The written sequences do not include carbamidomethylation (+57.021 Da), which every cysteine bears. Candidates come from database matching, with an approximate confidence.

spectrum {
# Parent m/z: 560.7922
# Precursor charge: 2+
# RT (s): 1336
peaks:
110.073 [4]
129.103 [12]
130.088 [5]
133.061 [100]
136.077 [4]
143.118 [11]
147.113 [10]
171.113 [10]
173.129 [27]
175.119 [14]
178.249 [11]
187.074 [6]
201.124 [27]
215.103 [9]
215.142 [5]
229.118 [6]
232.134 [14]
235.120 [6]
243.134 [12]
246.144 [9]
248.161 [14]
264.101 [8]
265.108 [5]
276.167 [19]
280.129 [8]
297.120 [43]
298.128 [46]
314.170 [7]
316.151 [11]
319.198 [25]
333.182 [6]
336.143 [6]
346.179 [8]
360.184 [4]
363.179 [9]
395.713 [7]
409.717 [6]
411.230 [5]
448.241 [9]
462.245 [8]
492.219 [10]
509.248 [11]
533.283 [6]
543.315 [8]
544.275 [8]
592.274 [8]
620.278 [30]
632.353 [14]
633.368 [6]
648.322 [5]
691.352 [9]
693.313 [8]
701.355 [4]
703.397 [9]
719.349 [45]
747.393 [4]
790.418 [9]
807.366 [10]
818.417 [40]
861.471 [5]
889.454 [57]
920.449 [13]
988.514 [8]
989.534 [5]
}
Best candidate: ADAPHQVVAVN
Confidence: very high, 99%
Competing matches: none
PTMs: none
Molecular formula: C48H77N15O16
Calculated monoisotopic mass: 1119.5673 Da
Error: +2.3 ppm
Bond coverage: 7 of 10
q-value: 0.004
Observed mass: 1119.570 Da
Cleavage: one end was not made by the enzyme
Fragment assignments: 133.061 is y1, 889.454 is b9, 719.349 is b7, 818.417 is b8, 620.278 is b6, 632.353 is internal-PHQVVA, 492.219 is b5, 691.352 is a7, 363.179 is internal-PHQ, 790.418 is a8, 215.103 is y2-NH3, 988.514 is b10, 462.245 is internal-PHQV, 187.074 is b2, 409.717 is b8^2, 110.073 is H immonium

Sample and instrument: The sample is from Moorella thermoacetica ATCC 39073. Recorded for this sample: strain: ATCC 39073. Digestion was done with trypsin. Fragmentation: HCD; instrument: Orbitrap Fusion Lumos.